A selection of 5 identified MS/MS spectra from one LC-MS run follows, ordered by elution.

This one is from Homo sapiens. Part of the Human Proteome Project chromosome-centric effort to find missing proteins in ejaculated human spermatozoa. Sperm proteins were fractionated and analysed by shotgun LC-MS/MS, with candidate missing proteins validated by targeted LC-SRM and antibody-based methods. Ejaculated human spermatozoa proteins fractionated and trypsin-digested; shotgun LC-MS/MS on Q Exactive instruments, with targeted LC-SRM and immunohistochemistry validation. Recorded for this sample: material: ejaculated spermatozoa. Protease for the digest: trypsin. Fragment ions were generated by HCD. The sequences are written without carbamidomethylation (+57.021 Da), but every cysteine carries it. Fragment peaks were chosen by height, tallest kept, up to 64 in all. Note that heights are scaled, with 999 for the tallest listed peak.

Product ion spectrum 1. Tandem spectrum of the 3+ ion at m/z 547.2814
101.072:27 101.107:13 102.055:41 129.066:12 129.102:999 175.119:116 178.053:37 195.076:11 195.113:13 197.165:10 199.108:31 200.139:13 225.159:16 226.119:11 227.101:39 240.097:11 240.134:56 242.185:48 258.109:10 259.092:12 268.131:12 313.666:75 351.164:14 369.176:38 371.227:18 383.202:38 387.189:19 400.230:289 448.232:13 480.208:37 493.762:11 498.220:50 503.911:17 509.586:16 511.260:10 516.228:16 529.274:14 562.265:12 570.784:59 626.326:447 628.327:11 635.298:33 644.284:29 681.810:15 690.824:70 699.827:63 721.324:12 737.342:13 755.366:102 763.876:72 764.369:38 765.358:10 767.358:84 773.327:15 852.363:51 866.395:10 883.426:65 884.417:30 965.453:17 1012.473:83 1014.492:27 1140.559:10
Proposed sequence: LKEEKEQEPEPQR (confidence 0.99)
Modified residues: none
Calculated monoisotopic mass: 1638.8213 Da
Precursor mass error: +0.6 ppm
Protein's organism: Homo sapiens
Fragment ions: {"y1": 175.12, "y3": 400.23, "y4": 529.27, "y5": 626.33, "y5++": 313.67, "y6": 755.37, "y7": 883.43, "y8": 1012.47, "y9": 1140.56, "y9++": 570.78, "y10++": 635.30, "y11++": 699.83, "y12++": 763.88, "y12+++": 509.59, "b2": 242.19, "b3": 371.23, "y3-NH3": 383.20, "y4-H2O": 511.26, "y6-H2O++": 369.18, "y7-NH3": 866.40, "y8-NH3++": 498.22, "y9-NH3++": 562.27, "y11-H2O++": 690.82, "b2-NH3": 225.16, "int(EP-CO)": 199.11, "int(PQ)": 226.12, "int(EP)": 227.10, "int(EQ-H2O)": 240.10, "int(EQ)": 258.11, "int(EE)": 259.09, "int(KEE)": 387.19, "int(EEKE)": 516.23, "immonium Q": 101.07, "immonium K": 101.11, "immonium E": 102.06}

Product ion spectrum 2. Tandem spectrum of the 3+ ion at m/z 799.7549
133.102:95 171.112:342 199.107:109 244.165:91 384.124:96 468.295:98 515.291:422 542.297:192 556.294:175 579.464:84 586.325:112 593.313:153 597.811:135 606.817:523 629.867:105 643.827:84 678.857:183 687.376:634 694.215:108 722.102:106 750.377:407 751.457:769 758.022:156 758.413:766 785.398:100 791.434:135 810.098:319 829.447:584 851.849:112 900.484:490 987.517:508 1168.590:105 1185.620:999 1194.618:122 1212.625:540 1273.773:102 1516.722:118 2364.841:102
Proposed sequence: PGGKKVAGGGSSGATPTSAAATAPSGVR (confidence 0.90)
Modified residues: none
Calculated monoisotopic mass: 2396.2408 Da
Precursor mass error: +0.9 ppm
Protein's organism: Homo sapiens
Fragment ions: {"y5": 515.29, "y6": 586.33, "y7": 687.38, "y8": 758.41, "y9": 829.45, "y10": 900.48, "y11": 987.52, "y13": 1185.62, "y13++": 593.31, "y14++": 643.83, "b5": 468.30, "b14++": 556.29, "b15": 1212.63, "b15++": 606.82, "y13-NH3": 1168.59, "b15-H2O": 1194.62, "b15-H2O++": 597.81, "int(VA)": 171.11, "int(TP)": 199.11}

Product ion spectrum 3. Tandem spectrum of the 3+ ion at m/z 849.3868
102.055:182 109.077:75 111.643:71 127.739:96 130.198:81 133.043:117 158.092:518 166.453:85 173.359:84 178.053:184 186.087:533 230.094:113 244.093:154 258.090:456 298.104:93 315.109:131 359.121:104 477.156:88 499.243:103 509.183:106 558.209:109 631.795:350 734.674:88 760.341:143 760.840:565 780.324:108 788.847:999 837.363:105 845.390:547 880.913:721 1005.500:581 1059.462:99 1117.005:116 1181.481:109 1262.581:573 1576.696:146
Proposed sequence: NAENEDLALGPCPCPSKSQMATR (confidence 0.90)
Modified residues: only the fixed ones
Calculated monoisotopic mass: 2545.1359 Da
Precursor mass error: +1.0 ppm
Protein's organism: Homo sapiens
Fragment ions: {"y9": 1005.50, "y11": 1262.58, "y11++": 631.80, "y13++": 760.34, "y14": 1576.70, "y14++": 788.85, "y15++": 845.39, "y16++": 880.91, "y19++": 1059.46, "b2": 186.09, "b5": 558.21, "y14-NH3++": 780.32, "b3-NH3": 298.10, "a2": 158.09, "int(PC-CO)": 230.09, "int(PC)": 258.09, "int(GPC)": 315.11, "immonium E": 102.06, "immonium C(cam)": 133.04}

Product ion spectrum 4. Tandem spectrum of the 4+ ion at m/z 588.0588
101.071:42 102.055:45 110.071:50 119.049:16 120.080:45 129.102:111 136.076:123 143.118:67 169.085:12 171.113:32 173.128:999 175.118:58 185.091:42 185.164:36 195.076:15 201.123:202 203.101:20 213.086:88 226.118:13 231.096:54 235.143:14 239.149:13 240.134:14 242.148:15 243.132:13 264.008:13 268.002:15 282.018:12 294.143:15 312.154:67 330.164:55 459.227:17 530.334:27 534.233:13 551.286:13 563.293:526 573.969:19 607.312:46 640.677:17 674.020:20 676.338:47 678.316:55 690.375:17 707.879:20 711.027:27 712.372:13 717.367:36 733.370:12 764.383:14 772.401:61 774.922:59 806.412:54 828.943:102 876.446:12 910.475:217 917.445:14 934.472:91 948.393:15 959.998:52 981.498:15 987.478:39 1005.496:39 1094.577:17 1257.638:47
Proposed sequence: SLETVYLERNPLQKDPQYR (confidence 0.99)
Modified residues: none
Calculated monoisotopic mass: 2348.2125 Da
Precursor mass error: -2.7 ppm
Protein's organism: Homo sapiens
Fragment ions: {"y1": 175.12, "y4": 563.29, "y5": 678.32, "y6": 806.41, "y7": 934.47, "y11++": 707.88, "y13++": 828.94, "y14++": 910.48, "y14+++": 607.31, "y15++": 960.00, "y16+++": 674.02, "b2": 201.12, "b3": 330.16, "b13++": 772.40, "y7-NH3++": 459.23, "b3-H2O": 312.15, "b8-H2O": 917.45, "a2": 173.13, "int(DP-CO)": 185.09, "int(ET-CO)": 203.10, "int(DP)": 213.09, "int(PQ)": 226.12, "int(ET)": 231.10, "int(LQ)": 242.15, "int(LE)": 243.13, "immonium Q": 101.07, "immonium E": 102.06, "immonium Y": 136.08}

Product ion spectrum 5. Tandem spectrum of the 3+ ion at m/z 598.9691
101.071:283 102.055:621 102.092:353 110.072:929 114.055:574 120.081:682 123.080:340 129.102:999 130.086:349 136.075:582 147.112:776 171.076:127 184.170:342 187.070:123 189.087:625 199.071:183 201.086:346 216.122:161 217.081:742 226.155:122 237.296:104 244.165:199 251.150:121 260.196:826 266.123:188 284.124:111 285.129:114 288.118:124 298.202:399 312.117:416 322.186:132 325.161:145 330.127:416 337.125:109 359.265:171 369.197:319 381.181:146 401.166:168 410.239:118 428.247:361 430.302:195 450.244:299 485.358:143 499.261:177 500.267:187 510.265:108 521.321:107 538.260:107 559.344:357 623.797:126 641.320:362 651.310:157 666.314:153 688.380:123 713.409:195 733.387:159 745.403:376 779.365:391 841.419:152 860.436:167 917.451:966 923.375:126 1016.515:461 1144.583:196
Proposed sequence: [+42.0106]-ASEALHQVGDGEEAVLK (confidence 0.99)
Modified residues: acetylation on the N-terminus
Calculated monoisotopic mass: 1793.8796 Da
Precursor mass error: +3.3 ppm
Protein's organism: Homo sapiens
Fragment ions: {"y1": 147.11, "y2": 260.20, "y3": 359.27, "y4": 430.30, "y5": 559.34, "y6": 688.38, "y7": 745.40, "y8": 860.44, "y9": 917.45, "y10": 1016.52, "y11": 1144.58, "y12++": 641.32, "y14++": 733.39, "y16++": 841.42, "b1": 114.06, "b2": 201.09, "b3": 330.13, "b4": 401.17, "b6": 651.31, "b7": 779.37, "y1-H2O": 129.10, "y1-NH3": 130.09, "b3-H2O": 312.12, "b7-H2O++": 381.18, "int(GE)": 187.07, "int(SE-CO)": 189.09, "int(SE-H2O)": 199.07, "int(SE)": 217.08, "int(LH)": 251.15, "int(HQ)": 266.12, "int(SEA)": 288.12, "int(ALH)": 322.19, "int(ALHQ)": 450.24, "immonium Q": 101.07, "immonium E": 102.06, "immonium H": 110.07}